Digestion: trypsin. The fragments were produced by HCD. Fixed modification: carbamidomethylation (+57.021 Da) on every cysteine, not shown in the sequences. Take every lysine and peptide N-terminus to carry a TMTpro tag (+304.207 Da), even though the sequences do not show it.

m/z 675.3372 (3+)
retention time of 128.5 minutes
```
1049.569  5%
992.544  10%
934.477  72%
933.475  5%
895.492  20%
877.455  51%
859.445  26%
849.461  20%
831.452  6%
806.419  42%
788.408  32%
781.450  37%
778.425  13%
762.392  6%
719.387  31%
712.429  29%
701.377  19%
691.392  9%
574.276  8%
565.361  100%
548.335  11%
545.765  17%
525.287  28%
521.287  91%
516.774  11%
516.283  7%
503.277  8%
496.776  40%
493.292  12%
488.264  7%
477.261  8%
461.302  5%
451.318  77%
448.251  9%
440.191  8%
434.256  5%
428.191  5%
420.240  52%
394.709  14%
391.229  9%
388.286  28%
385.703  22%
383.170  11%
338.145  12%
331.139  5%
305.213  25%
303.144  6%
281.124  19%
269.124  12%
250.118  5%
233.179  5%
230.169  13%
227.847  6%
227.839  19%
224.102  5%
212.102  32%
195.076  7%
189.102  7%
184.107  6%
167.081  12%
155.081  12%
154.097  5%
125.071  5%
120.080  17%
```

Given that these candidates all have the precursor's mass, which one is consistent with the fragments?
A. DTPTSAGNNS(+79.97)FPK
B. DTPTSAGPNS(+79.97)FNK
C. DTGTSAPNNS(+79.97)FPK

B (DTPTSAGPNS(+79.97)FNK). How many b and y ions does each candidate match? 9 for A, 11 for B and 5 for C.

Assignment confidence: 0.99
Peak assignments: {"120.080": "Imm-F", "155.081": "internal-GP", "184.107": "internal-PN-CO", "212.102": "internal-PN", "269.124": "internal-GPN", "305.213": "cleaved tag", "391.229": "y4-H3PO4^2+", "420.240": "b1", "448.251": "y5-H3PO4^2+", "451.318": "y1", "493.292": "a2", "496.776": "y6-H3PO4^2+", "503.277": "b2-H2O", "521.287": "b2", "525.287": "y7-H3PO4^2+", "545.765": "y6^2+", "548.335": "y2-NH3", "565.361": "y2", "574.276": "y7^2+", "691.392": "a4", "701.377": "b4-H2O", "712.429": "y3", "719.387": "b4", "778.425": "a5", "781.450": "y4-H3PO4", "788.408": "b5-H2O", "806.419": "b5", "849.461": "a6", "859.445": "b6-H2O", "877.455": "b6", "895.492": "y5-H3PO4", "934.477": "b7", "992.544": "y6-H3PO4", "1049.569": "y7-H3PO4"}